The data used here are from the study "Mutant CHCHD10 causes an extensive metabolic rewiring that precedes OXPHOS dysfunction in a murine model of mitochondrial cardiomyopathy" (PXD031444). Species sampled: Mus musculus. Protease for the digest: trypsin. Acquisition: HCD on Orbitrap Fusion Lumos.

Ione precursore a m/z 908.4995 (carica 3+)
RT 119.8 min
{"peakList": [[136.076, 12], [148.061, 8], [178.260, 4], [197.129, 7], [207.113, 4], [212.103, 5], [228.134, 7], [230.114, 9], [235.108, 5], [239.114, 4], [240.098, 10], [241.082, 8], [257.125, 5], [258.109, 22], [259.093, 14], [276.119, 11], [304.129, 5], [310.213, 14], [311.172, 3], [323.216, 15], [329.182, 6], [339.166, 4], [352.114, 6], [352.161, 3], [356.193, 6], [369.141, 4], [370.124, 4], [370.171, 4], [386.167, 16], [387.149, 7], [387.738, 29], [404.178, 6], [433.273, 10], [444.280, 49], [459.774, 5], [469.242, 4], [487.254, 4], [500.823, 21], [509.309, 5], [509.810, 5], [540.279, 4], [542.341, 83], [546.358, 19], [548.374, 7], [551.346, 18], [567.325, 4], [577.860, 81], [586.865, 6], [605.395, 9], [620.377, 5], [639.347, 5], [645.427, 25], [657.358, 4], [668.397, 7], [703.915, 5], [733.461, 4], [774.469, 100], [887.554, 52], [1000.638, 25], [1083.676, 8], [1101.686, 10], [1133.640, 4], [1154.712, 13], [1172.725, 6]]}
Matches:
1) (tmtpro)-QIVEILTAYASAVGIGTTQVQQE (almost certain, 99%)
Mods: a TMTpro tag on the N-terminus
Backbone bonds with an ion: 11 of 22
Protein: MICOS complex subunit Mic60 (Immt, Q8CAQ8)
Organism: Mus musculus
Order not shown by the fragments: Y9-V20
Fragment annotation: 136.076 imm(Y) | 148.061 y1 | 207.113 internal-AY-CO | 212.103 internal-TQ-H2O | 228.134 internal-QV | 230.114 internal-TQ | 235.108 internal-AY | 257.125 internal-QQ | 258.109 y2-H2O | 259.093 y2-NH3 | 276.119 y2 | 311.172 internal-TQV-H2O | 329.182 internal-TQV | 356.193 internal-QVQ | 386.167 y3-H2O | 387.149 y3-NH3 | 404.178 y3 | 433.273 b1 | 546.358 b2 | 645.427 b3 | 774.469 b4 | 887.554 b5 | 1000.638 b6 | 1083.676 b7-H2O | 1101.686 b7 | 1154.712 b8-H2O | 1172.725 b8